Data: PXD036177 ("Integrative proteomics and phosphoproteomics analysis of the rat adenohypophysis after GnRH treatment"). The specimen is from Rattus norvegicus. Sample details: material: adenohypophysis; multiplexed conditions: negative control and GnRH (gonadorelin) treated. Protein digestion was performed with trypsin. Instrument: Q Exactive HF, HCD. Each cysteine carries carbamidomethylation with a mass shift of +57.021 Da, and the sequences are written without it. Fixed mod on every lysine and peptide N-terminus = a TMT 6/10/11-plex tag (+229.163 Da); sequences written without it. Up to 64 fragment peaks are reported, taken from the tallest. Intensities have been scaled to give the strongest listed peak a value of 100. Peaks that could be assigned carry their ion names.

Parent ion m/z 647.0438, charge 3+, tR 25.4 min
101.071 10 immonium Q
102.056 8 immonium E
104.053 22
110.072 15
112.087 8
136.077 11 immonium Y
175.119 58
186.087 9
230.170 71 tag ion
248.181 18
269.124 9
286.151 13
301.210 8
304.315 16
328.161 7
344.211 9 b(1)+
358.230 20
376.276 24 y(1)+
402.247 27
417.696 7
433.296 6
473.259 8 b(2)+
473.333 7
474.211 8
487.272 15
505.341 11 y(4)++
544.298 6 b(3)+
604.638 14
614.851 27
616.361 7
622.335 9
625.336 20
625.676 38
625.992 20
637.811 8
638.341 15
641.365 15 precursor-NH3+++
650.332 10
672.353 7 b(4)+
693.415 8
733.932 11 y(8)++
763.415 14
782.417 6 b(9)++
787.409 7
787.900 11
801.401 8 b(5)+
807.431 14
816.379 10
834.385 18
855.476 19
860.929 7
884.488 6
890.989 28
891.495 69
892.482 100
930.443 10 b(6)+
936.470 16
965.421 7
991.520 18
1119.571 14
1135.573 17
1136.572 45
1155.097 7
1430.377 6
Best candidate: NEAQEEIYKK (confidence 90%)
Formula: C78[13C]12H146N17[15N]3O26 | Mass error: +3.3 ppm | Backbone bonds with an ion: 7 of 9 | Protein match: Nucleolar GTP-binding protein 2 (Gnl2, F7ENI9) | Protein positions: 191-200
Further peaks fit a co-eluting peptide: QEYLEVQR, 2+, precursor 647.36. Ions: 175.119 y(1)+; 402.247 y(3)+; 487.272 b(2)+; 650.332 b(3)+; 763.415 b(4)+; 807.431 y(6)+